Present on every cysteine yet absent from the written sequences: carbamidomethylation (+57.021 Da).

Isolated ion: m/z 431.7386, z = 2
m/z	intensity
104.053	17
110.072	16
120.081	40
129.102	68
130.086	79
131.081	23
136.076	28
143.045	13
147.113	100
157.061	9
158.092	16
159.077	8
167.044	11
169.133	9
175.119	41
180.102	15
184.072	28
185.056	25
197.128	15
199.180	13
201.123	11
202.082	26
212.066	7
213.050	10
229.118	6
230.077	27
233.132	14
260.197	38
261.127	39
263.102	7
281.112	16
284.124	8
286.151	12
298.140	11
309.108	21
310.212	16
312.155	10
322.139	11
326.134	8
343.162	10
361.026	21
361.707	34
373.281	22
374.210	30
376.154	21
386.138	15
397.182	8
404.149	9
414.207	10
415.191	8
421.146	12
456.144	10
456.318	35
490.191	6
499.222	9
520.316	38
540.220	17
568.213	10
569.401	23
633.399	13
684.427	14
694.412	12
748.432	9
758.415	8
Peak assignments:
147.113	y1
130.086	y1-NH3
129.102	y1-H2O
260.197	y2
520.316	y4
456.318	y4-CH4SO
374.210	internal LM(ox)I
230.077	b2
202.082	a2
569.401	y5-CH4SO
373.281	y3
376.154	internal DLM(ox)
104.053	immonium M
684.427	y6-CH4SO
633.399	y5
343.162	b3
213.050	b2-NH3
748.432	y6
326.134	b3-NH3
212.066	b2-H2O
490.191	b4
Candidate: NDLM(ox)ILK
Chance of being right: 70%
Next best: none found
Observed mass: 861.463 Da

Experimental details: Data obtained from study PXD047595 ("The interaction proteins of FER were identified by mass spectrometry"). The sample derives from Arabidopsis thaliana. Recorded for this sample: genotype: FER-GFP transgenic; treatment: FER-GFP pull-down. The proteins were cleaved with trypsin. Recorded with HCD fragmentation (instrument: Q Exactive Plus).